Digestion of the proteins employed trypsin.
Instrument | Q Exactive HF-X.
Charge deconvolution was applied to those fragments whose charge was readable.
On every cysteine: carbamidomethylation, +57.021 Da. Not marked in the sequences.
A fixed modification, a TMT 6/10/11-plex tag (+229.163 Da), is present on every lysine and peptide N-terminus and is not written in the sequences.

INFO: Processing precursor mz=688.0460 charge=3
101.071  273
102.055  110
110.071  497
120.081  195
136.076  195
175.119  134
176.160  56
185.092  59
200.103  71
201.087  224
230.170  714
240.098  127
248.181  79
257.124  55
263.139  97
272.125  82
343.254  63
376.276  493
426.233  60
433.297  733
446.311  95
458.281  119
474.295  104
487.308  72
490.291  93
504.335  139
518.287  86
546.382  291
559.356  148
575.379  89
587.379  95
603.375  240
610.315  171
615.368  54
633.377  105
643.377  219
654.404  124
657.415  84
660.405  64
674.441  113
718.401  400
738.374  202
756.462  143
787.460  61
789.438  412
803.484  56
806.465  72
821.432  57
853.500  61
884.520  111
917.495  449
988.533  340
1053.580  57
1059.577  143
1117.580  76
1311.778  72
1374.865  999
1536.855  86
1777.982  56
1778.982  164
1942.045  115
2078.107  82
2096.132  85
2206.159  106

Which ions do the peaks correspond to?
m/z 433.30: y2
m/z 230.17: tag ion
m/z 376.28: y1
m/z 917.50: b6
m/z 789.44: b5
m/z 718.40: b4
m/z 988.53: b7
m/z 546.38: y3
m/z 101.07: imm. Q
m/z 603.38: b3
m/z 654.40: b4-CH4SO
m/z 674.44: y4
m/z 102.06: imm. E
m/z 490.29: b2
m/z 575.38: a3
m/z 657.42: y4-NH3
m/z 272.13: internal-AEA
m/z 1117.58: b8
m/z 853.50: b6-CH4SO
m/z 1053.58: b8-CH4SO
m/z 803.48: y5

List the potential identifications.
* M(+15.99)LIDAQAEAAEQLGK: 0.98

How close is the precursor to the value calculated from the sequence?
Theoretical m/z = 688.0467, thus error = -1.0 ppm.